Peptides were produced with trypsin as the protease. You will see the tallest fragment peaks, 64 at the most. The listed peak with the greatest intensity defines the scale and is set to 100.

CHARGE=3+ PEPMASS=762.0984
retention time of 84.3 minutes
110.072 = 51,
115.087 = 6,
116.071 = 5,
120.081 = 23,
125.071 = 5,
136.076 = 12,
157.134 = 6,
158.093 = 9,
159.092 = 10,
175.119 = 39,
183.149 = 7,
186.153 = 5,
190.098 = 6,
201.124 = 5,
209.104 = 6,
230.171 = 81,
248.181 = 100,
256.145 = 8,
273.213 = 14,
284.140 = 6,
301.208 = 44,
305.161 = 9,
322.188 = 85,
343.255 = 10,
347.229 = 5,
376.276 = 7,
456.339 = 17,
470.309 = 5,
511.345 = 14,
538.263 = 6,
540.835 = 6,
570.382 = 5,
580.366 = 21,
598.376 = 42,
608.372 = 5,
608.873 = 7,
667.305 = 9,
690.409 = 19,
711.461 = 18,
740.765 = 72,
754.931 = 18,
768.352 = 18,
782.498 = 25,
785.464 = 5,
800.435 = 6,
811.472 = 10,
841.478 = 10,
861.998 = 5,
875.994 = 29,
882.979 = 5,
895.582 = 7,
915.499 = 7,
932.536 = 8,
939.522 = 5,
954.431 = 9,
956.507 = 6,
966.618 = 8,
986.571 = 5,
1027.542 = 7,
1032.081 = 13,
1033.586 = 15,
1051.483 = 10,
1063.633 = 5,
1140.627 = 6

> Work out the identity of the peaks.
y1-NH3: 158.09
y1: 175.12
cleaved tag: 230.17
b1: 343.26
b2: 456.34
y4-CH4SO: 470.31
b7++: 540.84
b10++: 690.41
precursor-CH4SO+++: 740.77
b11++: 754.93
b12++: 811.47
y7-CH4SO: 841.48
b13++: 875.99
b14++: 932.54
y8-CH4SO: 956.51
y9-CH4SO: 1027.54
b7-NH3: 1063.63
y10-CH4SO: 1140.63

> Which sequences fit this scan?
[+229.1629]-LLPLREELADELEIVM[+15.9949]R
Chance of being right: 99%

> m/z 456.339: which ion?
m/z 456.339 is due to b2, that is, the first 2 residues (LL), charge 1+.

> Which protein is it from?
Phospho-2-dehydro-3-deoxyheptonate aldolase (SEB0024, Q935X2), residues 75 to 91.

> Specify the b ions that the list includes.
b1, b2, b7, b10, b11, b12, b13 and b14.